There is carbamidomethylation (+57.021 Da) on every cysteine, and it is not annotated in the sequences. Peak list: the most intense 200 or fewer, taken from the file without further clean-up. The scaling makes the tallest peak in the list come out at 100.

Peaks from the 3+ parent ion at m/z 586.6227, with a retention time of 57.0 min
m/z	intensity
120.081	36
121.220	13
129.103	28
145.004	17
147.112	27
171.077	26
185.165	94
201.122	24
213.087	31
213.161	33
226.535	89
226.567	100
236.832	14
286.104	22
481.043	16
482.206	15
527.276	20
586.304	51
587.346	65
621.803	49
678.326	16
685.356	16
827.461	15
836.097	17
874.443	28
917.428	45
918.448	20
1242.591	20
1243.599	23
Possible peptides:
#1 VLSTDPDLTMSAHWGK 90%
Formula: C77H120N20O25S
Theoretical neutral mass: 1756.8454 Da
Precursor error: +0.5 ppm
Intensity explained: 37%
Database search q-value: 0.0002
Matched peaks: y(1)-H2O at 129.103, y(1) at 147.112, a(2) at 185.165, b(2) at 213.161, y(4) at 527.276, y(11)++ at 621.803, y(6) at 685.356, y(8) at 917.428, y(11) at 1242.591, y(11) iso1 at 1243.599

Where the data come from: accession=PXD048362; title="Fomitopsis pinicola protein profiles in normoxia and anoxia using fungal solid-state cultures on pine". Derived from Fomitopsis pinicola. Proteolytic enzyme: trypsin. Acquisition was done on Orbitrap Exploris 480.